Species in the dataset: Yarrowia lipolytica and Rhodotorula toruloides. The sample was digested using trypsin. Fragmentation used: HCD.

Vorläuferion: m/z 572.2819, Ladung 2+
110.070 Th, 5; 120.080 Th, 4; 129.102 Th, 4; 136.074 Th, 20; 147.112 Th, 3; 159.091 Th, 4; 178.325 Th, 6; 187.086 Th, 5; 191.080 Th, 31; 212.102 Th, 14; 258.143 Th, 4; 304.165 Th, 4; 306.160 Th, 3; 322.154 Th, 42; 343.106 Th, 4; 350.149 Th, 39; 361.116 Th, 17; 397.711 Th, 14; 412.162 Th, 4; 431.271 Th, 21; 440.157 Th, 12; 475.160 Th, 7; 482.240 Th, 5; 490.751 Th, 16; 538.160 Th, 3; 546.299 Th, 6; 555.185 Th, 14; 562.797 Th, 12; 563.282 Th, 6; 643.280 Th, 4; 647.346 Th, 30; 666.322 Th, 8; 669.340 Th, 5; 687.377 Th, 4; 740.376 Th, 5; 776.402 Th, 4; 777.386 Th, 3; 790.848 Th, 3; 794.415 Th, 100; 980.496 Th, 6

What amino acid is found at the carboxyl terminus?
K, that is, lysine.

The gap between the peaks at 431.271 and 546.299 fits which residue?
The match is aspartate (D): gap 115.028, residue mass 115.027.

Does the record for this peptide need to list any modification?
Negative.

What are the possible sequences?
{"YWFTDQRK": "very strong"}

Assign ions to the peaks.
120.080	imm. F
129.102	y1-H2O
136.074	imm. Y
147.112	y1
159.091	imm. W
322.154	a2
350.149	b2
397.711	y6++
431.271	y3
482.240	y7-NH3++
490.751	y7++
546.299	y4
563.282	prec-H2O++
647.346	y5
776.402	y6-H2O
777.386	y6-NH3
794.415	y6
980.496	y7

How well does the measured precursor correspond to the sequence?
Error -1.4 ppm vs. calculated m/z 572.2827.

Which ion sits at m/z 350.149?
m/z 350.149 = b2; the first 2 residues (YW), charge 1+.

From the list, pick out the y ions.
y1, y3, y4, y5, y6 and y7.